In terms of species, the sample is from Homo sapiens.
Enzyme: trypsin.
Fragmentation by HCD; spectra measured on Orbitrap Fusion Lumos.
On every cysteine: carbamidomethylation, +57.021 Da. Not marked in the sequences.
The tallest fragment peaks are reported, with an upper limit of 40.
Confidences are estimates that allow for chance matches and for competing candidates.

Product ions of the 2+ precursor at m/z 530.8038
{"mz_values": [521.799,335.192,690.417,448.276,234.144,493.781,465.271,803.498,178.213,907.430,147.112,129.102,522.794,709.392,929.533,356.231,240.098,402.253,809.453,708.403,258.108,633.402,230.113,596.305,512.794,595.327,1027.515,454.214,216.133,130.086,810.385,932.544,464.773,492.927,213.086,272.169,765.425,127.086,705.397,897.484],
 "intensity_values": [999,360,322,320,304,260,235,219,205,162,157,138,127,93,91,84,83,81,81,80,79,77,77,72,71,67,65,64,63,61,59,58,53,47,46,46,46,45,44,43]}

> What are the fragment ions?
147.112 -> y1, 234.144 -> y2, 335.192 -> y3, 448.276 -> y4, 690.417 -> y5, 803.498 -> y6, 402.253 -> y6++, 932.544 -> y7, 258.108 -> b2, 129.102 -> y1-H2O, 130.086 -> y1-NH3, 216.133 -> y2-H2O, 240.098 -> b2-H2O, 596.305 -> b4-NH3, 708.403 -> b5-H2O, 709.392 -> b5-NH3, 809.453 -> b6-H2O, 230.113 -> a2, 521.799 -> precursor-H2O++, 356.231 -> int IK(+114.04)

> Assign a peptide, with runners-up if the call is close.
QEIK(+114.04)ITSK (prob. 99%)